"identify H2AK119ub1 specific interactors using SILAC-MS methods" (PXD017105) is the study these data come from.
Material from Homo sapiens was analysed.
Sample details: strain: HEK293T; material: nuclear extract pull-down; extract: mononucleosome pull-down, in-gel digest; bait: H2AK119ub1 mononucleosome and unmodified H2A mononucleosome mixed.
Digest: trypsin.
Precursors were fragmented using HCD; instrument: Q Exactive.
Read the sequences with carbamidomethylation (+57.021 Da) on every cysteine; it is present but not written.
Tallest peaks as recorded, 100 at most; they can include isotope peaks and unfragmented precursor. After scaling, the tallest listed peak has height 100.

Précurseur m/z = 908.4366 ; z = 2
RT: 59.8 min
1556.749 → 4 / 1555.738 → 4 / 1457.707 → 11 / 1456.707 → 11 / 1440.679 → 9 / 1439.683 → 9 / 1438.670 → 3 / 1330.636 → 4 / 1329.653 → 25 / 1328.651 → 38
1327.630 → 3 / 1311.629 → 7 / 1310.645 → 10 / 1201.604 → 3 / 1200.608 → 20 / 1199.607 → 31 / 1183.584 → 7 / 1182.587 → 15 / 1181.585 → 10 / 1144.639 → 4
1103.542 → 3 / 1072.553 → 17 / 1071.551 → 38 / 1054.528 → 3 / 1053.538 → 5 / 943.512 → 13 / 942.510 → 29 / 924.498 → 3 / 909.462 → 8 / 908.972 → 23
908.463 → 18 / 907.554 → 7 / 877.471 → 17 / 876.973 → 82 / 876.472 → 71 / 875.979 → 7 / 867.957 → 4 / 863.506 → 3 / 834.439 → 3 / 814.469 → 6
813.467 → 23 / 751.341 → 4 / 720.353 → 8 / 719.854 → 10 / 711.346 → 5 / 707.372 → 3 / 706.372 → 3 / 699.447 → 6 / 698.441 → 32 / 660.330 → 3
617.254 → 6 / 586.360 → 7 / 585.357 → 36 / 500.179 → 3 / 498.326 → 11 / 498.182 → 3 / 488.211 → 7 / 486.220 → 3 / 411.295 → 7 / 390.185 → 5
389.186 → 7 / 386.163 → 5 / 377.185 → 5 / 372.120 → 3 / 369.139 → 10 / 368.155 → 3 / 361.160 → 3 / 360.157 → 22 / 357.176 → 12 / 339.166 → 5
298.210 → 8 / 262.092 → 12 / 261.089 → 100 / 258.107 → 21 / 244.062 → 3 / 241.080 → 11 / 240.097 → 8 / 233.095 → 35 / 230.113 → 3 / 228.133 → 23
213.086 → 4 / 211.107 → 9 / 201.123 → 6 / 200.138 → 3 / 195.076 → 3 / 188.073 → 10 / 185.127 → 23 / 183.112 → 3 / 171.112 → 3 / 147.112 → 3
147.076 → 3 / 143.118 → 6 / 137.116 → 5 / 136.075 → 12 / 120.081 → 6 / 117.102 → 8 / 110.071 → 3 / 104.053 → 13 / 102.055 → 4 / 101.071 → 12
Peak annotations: 185.127 (y1), 298.210 (y2), 411.295 (y3), 498.326 (y4), 585.357 (y5), 698.441 (y6), 813.467 (y7), 942.510 (y8), 1071.551 (y9), 1199.607 (y10), 1328.651 (y11), 1456.707 (y12), 261.089 (b2), 360.157 (b3), 488.211 (b4), 617.254 (b5), 924.498 (y8-H2O), 1053.538 (y9-H2O), 1054.528 (y9-NH3), 1182.587 (y10-NH3), 1310.645 (y11-H2O), 1311.629 (y11-NH3), 1439.683 (y12-NH3), 719.854 (y12-H2O(2+)), 233.095 (a2), 183.112 (internal-IS-H2O), 200.138 (internal-VQ-CO), 201.123 (internal-IS), 228.133 (internal-VQ), 230.113 (internal-QE-CO), 240.097 (internal-QE-H2O), 258.107 (internal-QE), 339.166 (internal-EVQ-H2O), 357.176 (internal-EVQ), 368.155 (internal-QEQ-H2O), 386.163 (internal-QEQ), 486.220 (internal-EVQE), 101.071 (imm Q), 102.055 (imm E), 104.053 (imm M), 262.092 (b2 M+1), 361.160 (b3 M+1), 586.360 (y5 M+1), 699.447 (y6 M+1), 720.353 (y12-H2O(2+) M+1), 814.469 (y7 M+1), 943.512 (y8 M+1), 1072.553 (y9 M+1), 1183.584 (y10-NH3 M+1), 1200.608 (y10 M+1), 1201.604 (y10 M+2), 1329.653 (y11 M+1), 1440.679 (y12-NH3 M+1), 1457.707 (y12 M+1)
Best match: MEVQEQEEDISSLIR[Label:13C(6)15N(4)] 99%
Modifications: a heavy SILAC label on R15 | Formula: C68[13C]6H124N16[15N]4O30S | Theoretical neutral mass: 1814.8596 Da | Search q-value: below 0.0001 | Source protein: DNA-dependent protein kinase catalytic subunit (PRKDC, P78527) | Protein positions: 3218-3232